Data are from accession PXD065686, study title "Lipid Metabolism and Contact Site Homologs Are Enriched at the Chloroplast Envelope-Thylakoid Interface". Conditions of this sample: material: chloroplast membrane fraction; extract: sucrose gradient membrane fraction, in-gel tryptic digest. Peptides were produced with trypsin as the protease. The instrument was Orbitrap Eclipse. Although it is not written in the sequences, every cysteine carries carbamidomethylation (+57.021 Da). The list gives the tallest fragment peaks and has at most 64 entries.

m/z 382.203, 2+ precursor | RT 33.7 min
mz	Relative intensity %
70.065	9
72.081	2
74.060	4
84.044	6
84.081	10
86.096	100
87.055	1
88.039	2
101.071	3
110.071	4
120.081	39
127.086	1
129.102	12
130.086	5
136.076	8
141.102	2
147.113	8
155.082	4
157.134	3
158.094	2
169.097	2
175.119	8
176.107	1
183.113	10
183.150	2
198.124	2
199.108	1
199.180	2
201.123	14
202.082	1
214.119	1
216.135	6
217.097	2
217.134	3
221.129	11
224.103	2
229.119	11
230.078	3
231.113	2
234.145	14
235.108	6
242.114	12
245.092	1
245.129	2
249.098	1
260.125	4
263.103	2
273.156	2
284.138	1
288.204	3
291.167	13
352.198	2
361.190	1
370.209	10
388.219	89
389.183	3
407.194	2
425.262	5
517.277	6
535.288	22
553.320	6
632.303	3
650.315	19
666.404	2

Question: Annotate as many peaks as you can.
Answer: y1 = 147.11; y2 = 234.15; y3 = 291.17; y4 = 388.22; y5 = 535.29; y6 = 650.32; b2 = 229.12; y1-18 = 129.10; y1-17 = 130.09; y2-18 = 216.14; y3-18 = 273.16; y4-18 = 370.21; y5-18 = 517.28; y6-18 = 632.30; a2 = 201.12; internal PG-28 = 127.09; internal PG = 155.08; internal FP-28 = 217.13; internal PGS-18 = 224.10; internal DF-28 = 235.11; internal PGS = 242.11; internal FP = 245.13; internal DF = 263.10; internal FPGS = 389.18; imm(P) = 70.07; imm(K-17) = 84.08; imm(L/I) = 86.10; imm(D) = 88.04; imm(F) = 120.08

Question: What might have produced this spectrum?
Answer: IDFPGSK (almost certain)

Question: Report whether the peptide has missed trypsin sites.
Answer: Zero.

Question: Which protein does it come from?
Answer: Plasma membrane-associated cation-binding protein 1 (KIW84_014233, A0A9D5BM68, Pisum sativum), residues 95 to 101.

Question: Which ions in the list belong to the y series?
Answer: y1, y2, y3, y4, y5 and y6.

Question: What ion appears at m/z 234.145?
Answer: The ion at m/z 234.145 is y2, corresponding to the last 2 residues (SK), charge 1+.